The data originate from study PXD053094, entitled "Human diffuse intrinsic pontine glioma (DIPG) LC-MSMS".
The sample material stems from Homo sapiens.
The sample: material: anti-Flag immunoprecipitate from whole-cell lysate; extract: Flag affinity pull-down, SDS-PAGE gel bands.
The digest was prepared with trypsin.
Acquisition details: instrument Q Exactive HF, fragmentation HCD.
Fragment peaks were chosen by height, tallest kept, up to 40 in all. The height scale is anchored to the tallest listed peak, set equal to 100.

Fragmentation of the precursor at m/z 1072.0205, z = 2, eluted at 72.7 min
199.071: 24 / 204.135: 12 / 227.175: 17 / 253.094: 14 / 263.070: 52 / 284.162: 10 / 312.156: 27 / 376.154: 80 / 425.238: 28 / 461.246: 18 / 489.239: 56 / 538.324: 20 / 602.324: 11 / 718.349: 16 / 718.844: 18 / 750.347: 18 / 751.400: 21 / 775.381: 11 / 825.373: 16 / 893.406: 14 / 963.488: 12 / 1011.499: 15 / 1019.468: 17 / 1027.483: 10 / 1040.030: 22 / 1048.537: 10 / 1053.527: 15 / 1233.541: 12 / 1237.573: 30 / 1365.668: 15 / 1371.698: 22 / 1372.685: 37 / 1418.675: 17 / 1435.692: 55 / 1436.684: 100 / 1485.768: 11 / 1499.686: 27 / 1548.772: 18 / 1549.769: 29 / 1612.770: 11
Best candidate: AM[Oxidation]EGIFIKPSVEPSAGHDEL
Probability correct: 0.60
Lower-ranked matches: anything else, 0.40
Neutral mass: 2142.026 Da
Matched peaks:
ion	m/z
y8	825.373
y19-H2O^2	1027.483
precursor-CH4SO^2	1040.030
y12	1237.573
y13	1365.668